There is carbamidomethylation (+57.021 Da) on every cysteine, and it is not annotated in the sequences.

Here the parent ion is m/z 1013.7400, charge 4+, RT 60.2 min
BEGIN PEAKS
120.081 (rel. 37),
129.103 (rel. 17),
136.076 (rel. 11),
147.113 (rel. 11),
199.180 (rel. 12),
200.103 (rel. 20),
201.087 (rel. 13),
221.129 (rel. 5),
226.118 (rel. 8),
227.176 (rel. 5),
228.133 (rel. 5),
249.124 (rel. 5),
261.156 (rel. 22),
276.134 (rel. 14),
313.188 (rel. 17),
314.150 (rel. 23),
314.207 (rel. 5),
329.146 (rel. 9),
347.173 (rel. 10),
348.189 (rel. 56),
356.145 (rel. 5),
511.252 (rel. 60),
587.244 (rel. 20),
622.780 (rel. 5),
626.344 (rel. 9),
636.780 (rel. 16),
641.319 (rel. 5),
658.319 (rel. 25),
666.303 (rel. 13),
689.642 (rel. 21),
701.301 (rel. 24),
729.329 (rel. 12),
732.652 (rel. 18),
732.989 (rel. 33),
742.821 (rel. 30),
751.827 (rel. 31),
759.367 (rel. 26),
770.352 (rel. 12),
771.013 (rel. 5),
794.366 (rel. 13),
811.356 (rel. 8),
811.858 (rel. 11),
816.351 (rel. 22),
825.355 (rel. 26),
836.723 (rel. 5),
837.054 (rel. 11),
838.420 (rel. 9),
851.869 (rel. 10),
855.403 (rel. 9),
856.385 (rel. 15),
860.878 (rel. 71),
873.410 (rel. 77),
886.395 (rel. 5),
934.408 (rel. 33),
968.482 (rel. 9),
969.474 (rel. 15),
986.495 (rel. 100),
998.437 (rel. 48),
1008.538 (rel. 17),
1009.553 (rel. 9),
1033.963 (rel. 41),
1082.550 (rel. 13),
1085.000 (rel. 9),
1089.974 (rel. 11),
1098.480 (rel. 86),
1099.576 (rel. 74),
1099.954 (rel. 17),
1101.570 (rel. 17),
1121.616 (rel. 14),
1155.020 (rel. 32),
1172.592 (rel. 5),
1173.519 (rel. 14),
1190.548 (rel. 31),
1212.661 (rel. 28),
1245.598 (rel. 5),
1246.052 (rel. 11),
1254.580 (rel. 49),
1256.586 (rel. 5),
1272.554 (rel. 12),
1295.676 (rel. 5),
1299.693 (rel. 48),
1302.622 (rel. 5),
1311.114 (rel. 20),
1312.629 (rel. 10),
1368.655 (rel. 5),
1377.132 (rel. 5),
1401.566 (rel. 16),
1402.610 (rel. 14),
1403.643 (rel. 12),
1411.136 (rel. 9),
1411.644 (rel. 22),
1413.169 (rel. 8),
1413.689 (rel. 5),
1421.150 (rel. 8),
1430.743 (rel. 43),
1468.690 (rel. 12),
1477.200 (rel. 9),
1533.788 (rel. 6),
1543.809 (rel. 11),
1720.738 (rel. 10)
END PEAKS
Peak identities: 147.113 y1; 261.156 y2; 348.189 y3; 511.252 y4; 658.319 y5; 759.367 y6; 873.410 y7; 986.495 y8; 1099.576 y9; 1212.661 y10; 1299.693 y11; 1430.743 y12; 1543.809 y13; 356.145 b3; 729.329 b6; 587.244 b10++; 1272.554 b11; 636.780 b11++; 701.301 b12++; 751.827 b13++; 825.355 b14++; 1720.738 b15; 860.878 b15++; 934.408 b16++; 998.437 b17++; 1033.963 b18++; 689.642 b18+++; 1098.480 b19++; 732.652 b19+++; 1155.020 b20++; 770.352 b20+++; 1190.548 b21++; 1254.580 b22++; 836.723 b22+++; 1311.114 b23++; 129.103 y1-H2O; 855.403 y7-H2O; 856.385 y7-NH3; 968.482 y8-H2O; 969.474 y8-NH3; 1082.550 y9-NH3; 1413.689 y12-NH3; 742.821 b13-H2O++; 816.351 b14-H2O++; 851.869 b15-H2O++; 1089.974 b19-NH3++; 1246.052 b22-NH3++; 1411.136 b25-H2O++; 1411.644 b25-NH3++; 199.180 internal LI-CO; 200.103 internal QA; 201.087 internal AE; 221.129 internal TF-CO; 227.176 internal LI; 228.133 internal IN; 249.124 internal TF; 276.134 internal FQ; 313.188 internal IAQ; 314.207 internal SLI; 329.146 internal QAE; 347.173 internal AFQ; 120.081 imm(F); 136.076 imm(Y); 732.989 b19+++ 13C; 837.054 b22+++ 13C
Candidate peptides:
- PEEVHHGEEEVETFAFQAEIAQLMSLIINTFYSNK isolated at M+1 - 0.85
- PEEVHHGEEEVETFAFQAEIAQ[Deamidated]LMSLIINTFYSNK - 0.05
PTMs: none | Chemical formula: C182H272N44O59S | Intensity explained: 83% | Organism: Homo sapiens | Neutral mass: 4050.931 Da (M+1 peak)

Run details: The sample analysed here came from Homo sapiens. The digesting enzyme was trypsin. Which fragmentation method? HCD.